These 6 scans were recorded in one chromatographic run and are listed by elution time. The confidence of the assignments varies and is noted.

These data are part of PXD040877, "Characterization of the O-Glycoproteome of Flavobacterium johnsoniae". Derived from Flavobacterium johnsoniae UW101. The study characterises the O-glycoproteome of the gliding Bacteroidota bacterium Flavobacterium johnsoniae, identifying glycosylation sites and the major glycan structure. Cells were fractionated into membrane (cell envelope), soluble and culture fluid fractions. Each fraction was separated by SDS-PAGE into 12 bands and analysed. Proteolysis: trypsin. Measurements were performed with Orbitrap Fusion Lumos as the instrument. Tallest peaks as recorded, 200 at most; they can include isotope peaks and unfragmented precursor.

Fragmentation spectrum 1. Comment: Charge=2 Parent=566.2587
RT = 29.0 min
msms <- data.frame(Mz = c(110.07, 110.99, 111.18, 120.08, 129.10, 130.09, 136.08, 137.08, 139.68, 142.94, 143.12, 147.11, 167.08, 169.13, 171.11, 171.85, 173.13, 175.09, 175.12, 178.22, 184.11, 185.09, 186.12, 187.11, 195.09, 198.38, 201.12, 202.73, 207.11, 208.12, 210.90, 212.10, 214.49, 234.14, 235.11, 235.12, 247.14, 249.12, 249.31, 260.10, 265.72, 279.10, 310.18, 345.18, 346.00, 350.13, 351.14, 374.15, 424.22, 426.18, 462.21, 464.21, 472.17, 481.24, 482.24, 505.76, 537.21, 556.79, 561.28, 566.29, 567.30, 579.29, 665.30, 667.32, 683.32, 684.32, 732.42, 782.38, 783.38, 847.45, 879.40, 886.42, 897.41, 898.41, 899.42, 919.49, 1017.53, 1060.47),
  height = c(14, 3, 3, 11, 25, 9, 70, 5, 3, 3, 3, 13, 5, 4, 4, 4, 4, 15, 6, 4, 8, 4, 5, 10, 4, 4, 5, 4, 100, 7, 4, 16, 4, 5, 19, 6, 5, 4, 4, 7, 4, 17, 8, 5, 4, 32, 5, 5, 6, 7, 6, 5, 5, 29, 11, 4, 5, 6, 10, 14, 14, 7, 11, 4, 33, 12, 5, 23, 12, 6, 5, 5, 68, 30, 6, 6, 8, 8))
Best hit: AYDVW[Oxidation]GNYK [fair, 75%]; alternatively something else [speculative, 25%]
Measured neutral mass: 1130.503 Da
Fragment annotation: 129.10 y1-18, 130.09 y1-17, 136.08 imm Y, 137.08 imm Y 13C, 147.11 y1, 207.11 a2, 208.12 a2 13C, 235.11 b2, 260.10 internal W[Oxidation]G, 279.10 internal YD, 310.18 y2, 350.13 b3, 351.14 b3 13C, 374.15 internal W[Oxidation]GN, 424.22 y3, 464.21 y4-17, 481.24 y4, 482.24 y4 13C, 537.21 internal W[Oxidation]GNY, 683.32 y5, 684.32 y5 13C, 782.38 y6, 783.38 y6 13C, 879.40 y7-18, 897.41 y7, 898.41 y7 13C, 899.42 y7 13C2, 1060.47 y8

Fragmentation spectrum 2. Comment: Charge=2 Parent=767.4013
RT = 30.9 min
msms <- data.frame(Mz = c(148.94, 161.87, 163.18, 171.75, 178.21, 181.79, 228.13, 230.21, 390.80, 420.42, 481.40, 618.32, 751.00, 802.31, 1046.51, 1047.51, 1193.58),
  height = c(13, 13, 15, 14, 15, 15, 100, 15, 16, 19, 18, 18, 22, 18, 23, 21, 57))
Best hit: INIFEEAVNN[Deamidated]NKK [speculative, 35%]; alternatively INIFEEAVN[Deamidated]NNKK [speculative, 25%]; alternatively INIFEEAVNNN[Deamidated]KK [speculative, 15%]; alternatively something else [speculative, 25%]
Measured neutral mass: 1532.788 Da
Fragment annotation under the best match: 228.13 b2, 618.32 y5, 1046.51 y9, 1047.51 y9 13C, 1193.58 y10

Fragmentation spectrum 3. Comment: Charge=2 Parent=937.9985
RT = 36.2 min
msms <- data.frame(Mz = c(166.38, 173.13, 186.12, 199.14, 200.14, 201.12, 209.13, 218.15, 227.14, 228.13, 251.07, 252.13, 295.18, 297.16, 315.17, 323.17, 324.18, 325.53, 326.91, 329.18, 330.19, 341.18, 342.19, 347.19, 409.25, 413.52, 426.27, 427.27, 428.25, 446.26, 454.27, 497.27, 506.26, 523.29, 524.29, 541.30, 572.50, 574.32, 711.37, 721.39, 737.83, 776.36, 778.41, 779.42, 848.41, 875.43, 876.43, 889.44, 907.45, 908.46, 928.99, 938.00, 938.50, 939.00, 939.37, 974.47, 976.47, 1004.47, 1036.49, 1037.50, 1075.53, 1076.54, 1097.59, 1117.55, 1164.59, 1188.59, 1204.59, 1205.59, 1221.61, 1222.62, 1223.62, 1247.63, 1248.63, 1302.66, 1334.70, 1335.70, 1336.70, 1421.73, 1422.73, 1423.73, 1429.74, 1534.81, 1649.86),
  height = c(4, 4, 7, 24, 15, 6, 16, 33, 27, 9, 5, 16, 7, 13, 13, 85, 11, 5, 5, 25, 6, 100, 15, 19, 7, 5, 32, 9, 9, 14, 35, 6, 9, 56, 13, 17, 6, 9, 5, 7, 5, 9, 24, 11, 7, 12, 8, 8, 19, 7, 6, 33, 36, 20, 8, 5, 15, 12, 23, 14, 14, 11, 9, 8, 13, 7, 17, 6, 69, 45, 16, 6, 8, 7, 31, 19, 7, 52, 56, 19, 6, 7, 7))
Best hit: [Delta:H(2)C(2)]-ISNISIGKEEGFQVEAK [good, 90%]
Calculated monoisotopic mass: 1873.9785 Da
Mass error: +2.1 ppm
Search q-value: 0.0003
Measured neutral mass: 1873.982 Da
Fragment annotation: 186.12 internal GK, 199.14 a2, 200.14 y2-18, 201.12 y2-17, 209.13 b2-18, 218.15 y2, 227.14 b2, 228.13 internal NI, 297.16 internal SNI-18, 315.17 internal SNI, 323.17 b3-18, 324.18 b3-18 13C, 329.18 y3-18, 330.19 y3-18 13C, 341.18 b3, 342.19 b3 13C, 347.19 y3, 426.27 a4, 427.27 a4 13C, 428.25 y4-18, 446.26 y4, 454.27 b4, 523.29 b5-18, 524.29 b5-18 13C, 541.30 b5, 574.32 y5, 711.37 y13(2+), 721.39 y6, 778.41 y7, 779.42 y7 13C, 889.44 y8-18, 907.45 y8, 908.46 y8 13C, 928.99 parent-18(2+), 938.00 parent(2+), 938.50 parent(2+) 13C, 939.00 parent(2+) 13C2, 1036.49 y9, 1037.50 y9 13C, 1097.59 b10, 1164.59 y10, 1204.59 y11-17, 1205.59 y11-17 13C, 1221.61 y11, 1222.62 y11 13C, 1223.62 y11 13C2, 1334.70 y12, 1335.70 y12 13C, 1336.70 y12 13C2, 1421.73 y13, 1422.73 y13 13C, 1423.73 y13 13C2, 1429.74 b13, 1534.81 y14

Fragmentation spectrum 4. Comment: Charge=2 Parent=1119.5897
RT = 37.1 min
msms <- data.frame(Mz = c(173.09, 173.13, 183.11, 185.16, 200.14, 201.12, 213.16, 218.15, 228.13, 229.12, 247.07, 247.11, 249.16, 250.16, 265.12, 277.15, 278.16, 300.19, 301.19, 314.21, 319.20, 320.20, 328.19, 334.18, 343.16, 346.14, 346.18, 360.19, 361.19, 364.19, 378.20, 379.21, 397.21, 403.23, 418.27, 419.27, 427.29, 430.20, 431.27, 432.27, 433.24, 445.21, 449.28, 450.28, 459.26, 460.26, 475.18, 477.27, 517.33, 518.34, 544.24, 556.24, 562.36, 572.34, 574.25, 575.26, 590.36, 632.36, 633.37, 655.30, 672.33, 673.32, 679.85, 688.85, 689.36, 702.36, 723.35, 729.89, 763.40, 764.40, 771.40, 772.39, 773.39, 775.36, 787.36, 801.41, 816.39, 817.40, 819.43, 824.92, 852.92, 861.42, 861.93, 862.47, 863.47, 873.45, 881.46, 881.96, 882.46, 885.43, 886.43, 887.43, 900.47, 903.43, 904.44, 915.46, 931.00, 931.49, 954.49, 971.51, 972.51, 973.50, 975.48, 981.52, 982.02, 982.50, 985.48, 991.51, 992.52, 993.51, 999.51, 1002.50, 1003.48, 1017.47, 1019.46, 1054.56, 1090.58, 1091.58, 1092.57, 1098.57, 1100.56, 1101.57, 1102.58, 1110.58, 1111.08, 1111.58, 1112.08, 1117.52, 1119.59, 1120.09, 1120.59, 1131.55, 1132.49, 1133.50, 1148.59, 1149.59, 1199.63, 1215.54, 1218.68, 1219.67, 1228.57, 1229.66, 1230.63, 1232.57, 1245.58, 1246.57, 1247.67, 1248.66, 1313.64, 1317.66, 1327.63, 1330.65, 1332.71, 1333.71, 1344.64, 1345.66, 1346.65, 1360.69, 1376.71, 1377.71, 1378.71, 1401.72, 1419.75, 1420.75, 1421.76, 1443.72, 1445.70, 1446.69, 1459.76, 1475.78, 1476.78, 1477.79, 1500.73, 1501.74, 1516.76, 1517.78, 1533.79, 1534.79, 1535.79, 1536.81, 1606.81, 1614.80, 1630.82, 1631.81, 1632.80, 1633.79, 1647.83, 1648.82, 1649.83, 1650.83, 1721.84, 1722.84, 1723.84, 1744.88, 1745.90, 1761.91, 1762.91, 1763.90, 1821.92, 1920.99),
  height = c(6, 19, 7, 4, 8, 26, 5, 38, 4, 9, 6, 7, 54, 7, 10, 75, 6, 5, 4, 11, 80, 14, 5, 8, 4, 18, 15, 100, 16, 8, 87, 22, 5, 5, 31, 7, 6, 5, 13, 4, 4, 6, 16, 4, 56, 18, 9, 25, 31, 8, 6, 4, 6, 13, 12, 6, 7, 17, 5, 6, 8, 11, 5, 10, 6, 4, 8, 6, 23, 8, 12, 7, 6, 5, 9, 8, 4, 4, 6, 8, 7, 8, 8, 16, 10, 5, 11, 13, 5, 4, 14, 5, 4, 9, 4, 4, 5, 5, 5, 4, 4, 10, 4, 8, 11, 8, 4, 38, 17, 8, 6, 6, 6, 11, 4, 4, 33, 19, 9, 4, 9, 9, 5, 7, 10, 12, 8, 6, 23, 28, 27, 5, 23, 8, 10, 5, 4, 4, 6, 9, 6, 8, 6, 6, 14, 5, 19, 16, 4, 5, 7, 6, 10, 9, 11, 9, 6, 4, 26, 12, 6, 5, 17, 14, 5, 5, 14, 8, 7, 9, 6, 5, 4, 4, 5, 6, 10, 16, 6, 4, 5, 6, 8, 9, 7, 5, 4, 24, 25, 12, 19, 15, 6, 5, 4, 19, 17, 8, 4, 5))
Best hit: LYTVINN[Deamidated]SNKVEVMDVVTAK [good, 95%]
Calculated monoisotopic mass: 2237.1613 Da
Mass error: +1.6 ppm
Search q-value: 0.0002
Measured neutral mass: 2237.165 Da
Fragment annotation: 173.09 internal TA, 185.16 internal VI-28, 200.14 y2-18, 201.12 y2-17, 213.16 internal VI, 218.15 y2, 228.13 internal IN, 229.12 internal VE, 247.07 internal MD, 247.11 internal YT-18, 249.16 a2, 250.16 a2 13C, 265.12 internal YT, 277.15 b2, 278.16 b2 13C, 300.19 internal VVT, 301.19 y3-18, 314.21 internal TVI, 319.20 y3, 320.20 y3 13C, 328.19 internal VEV, 343.16 internal INN[Deamidated], 346.14 internal VMD, 346.18 internal YTV-18, 360.19 b3-18, 361.19 b3-18 13C, 364.19 internal YTV, 378.20 b3, 379.21 b3 13C, 418.27 y4, 419.27 y4 13C, 430.20 internal INN[Deamidated]S, 445.21 internal VMDV, 449.28 a4, 450.28 a4 13C, 459.26 b4-18, 460.26 b4-18 13C, 475.18 internal EVMD, 477.27 b4, 517.33 y5, 518.34 y5 13C, 562.36 a5, 572.34 b5-18, 590.36 b5, 632.36 y6, 633.37 y6 13C, 679.85 b12-18(2+), 688.85 b12(2+), 689.36 b12(2+) 13C, 729.89 b13-17(2+), 763.40 y7, 764.40 y7 13C, 801.41 b7-18, 816.39 y15-17(2+), 819.43 b7, 824.92 y15(2+), 852.92 b15-17(2+), 861.42 b15(2+), 861.93 b15(2+) 13C, 862.47 y8, 863.47 y8 13C, 881.46 y16(2+), 881.96 y16(2+) 13C, 882.46 y16(2+) 13C2, 931.00 y17(2+), 931.49 y17(2+) 13C, 972.51 y18-18(2+), 973.50 y9-18, 981.52 y18(2+), 982.02 y18(2+) 13C, 991.51 y9, 992.52 y9 13C, 1002.50 b9-18, 1003.48 b9-17, 1090.58 y10, 1091.58 y10 13C, 1110.58 parent-18(2+), 1111.08 parent-18(2+) 13C, 1111.58 parent-18(2+) 13C2, 1112.08 parent-18(2+) 13C3, 1119.59 parent(2+), 1120.09 parent(2+) 13C, 1120.59 parent(2+) 13C2, 1148.59 b10, 1149.59 b10 13C, 1218.68 y11, 1219.67 a11, 1229.66 b11-18, 1230.63 b11-17, 1247.67 b11, 1248.66 b11 13C, 1332.71 y12, 1333.71 y12 13C, 1376.71 b12, 1377.71 b12 13C, 1378.71 b12 13C2, 1419.75 y13, 1420.75 y13 13C, 1421.76 y13 13C2, 1475.78 b13, 1476.78 b13 13C, 1477.79 b13 13C2, 1516.76 y14-18, 1534.79 y14, 1535.79 y14 13C, 1536.81 y14 13C2, 1606.81 b14, 1630.82 y15-18, 1631.81 y15-17, 1632.80 y15-17 13C, 1633.79 y15-17 13C2, 1648.82 y15, 1649.83 y15 13C, 1650.83 y15 13C2, 1721.84 b15, 1722.84 b15 13C, 1723.84 b15 13C2, 1744.88 y16-17, 1745.90 y16-17 13C, 1761.91 y16, 1762.91 y16 13C, 1763.90 y16 13C2

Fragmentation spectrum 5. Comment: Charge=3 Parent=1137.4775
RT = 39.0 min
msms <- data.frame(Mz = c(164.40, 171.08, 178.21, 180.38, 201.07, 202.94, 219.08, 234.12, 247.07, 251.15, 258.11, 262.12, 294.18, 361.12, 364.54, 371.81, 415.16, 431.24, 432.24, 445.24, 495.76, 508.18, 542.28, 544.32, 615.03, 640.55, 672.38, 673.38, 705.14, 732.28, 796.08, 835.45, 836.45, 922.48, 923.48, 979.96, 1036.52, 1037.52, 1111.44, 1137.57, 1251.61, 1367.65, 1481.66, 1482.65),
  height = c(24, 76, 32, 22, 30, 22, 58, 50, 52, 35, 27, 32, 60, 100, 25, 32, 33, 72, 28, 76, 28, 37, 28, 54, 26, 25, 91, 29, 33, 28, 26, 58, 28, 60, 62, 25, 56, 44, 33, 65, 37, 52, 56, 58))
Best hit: N[Deamidated]MNFTNANNSSTVMSDAEDDNTNSYGALHFK [fair, 80%]; alternatively NMN[Deamidated]FTNANNSSTVMSDAEDDNTNSYGALHFK [speculative, 5%]
Measured neutral mass: 3409.411 Da
Fragment annotation under the best match: 219.08 a2, 234.12 internal NF-28, 247.07 b2, 251.15 internal LH, 262.12 internal NF, 294.18 y2, 361.12 b3, 431.24 y3, 432.24 y3 13C, 508.18 b4, 544.32 y4, 672.38 y6, 673.38 y6 13C, 835.45 y7, 836.45 y7 13C, 922.48 y8, 923.48 y8 13C, 1036.52 y9, 1037.52 y9 13C, 1251.61 y11, 1481.66 y13, 1482.65 y13 13C

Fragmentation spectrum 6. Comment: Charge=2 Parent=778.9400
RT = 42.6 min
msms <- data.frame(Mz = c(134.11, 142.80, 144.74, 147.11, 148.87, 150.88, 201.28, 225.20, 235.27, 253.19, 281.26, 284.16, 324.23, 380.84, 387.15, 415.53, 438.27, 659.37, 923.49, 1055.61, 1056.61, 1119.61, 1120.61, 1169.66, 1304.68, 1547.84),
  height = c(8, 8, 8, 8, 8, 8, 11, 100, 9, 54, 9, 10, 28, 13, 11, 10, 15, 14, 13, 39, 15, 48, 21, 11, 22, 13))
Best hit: [Delta:H(2)C(2)]-LLANPVSINTTM[Oxidation]IK [speculative, 35%]; alternatively something else [fair, 65%]
Measured neutral mass: 1555.865 Da
Fragment annotation: 147.11 y1, 225.20 a2, 253.19 b2, 284.16 internal PVS, 324.23 b3, 438.27 b4, 659.37 y6-64, 923.49 y8, 1055.61 y10-64, 1056.61 y10-64 13C, 1119.61 y10, 1120.61 y10 13C, 1169.66 y11-64, 1304.68 y12